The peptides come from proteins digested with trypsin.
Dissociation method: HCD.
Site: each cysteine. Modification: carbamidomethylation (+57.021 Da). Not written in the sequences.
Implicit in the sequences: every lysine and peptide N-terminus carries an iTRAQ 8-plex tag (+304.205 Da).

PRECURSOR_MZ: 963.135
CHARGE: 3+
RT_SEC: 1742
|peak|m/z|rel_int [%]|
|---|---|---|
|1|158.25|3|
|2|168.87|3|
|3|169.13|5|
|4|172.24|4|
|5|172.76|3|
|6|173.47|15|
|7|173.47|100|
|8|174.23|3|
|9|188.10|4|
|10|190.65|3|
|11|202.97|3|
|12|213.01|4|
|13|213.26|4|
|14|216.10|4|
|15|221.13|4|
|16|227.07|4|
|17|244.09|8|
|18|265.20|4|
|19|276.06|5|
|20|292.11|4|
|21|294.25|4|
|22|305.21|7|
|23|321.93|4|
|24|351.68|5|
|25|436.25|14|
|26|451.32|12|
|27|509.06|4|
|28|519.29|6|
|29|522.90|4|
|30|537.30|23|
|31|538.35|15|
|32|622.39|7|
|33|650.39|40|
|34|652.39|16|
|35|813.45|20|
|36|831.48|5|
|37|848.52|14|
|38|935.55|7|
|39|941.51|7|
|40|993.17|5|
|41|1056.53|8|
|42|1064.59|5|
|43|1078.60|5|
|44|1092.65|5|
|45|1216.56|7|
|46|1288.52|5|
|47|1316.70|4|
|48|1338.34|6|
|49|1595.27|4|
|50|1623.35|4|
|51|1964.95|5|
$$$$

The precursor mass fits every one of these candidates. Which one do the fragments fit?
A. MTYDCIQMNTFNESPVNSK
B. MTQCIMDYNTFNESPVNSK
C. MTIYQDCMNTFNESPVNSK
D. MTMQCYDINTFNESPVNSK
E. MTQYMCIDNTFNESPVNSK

Option C. How many b and y ions does each candidate match? 9 for A, 8 for B, 13 for C, 8 for D and 8 for E.

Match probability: 0.99
Annotated peaks: 451.32: y1 | 538.35: y2 | 652.39: y3 | 848.52: y5 | 935.55: y6 | 1064.59: y7 | 436.25: b1 | 537.30: b2 | 650.39: b3 | 813.45: b4 | 941.51: b5 | 1056.53: b6 | 1216.56: b7 | 831.48: y5-NH3 | 519.29: b2-H2O | 622.39: a3 | 188.10: int NT-CO | 216.10: int NT | 244.09: int QD | 276.06: int DC | 305.21: whole tag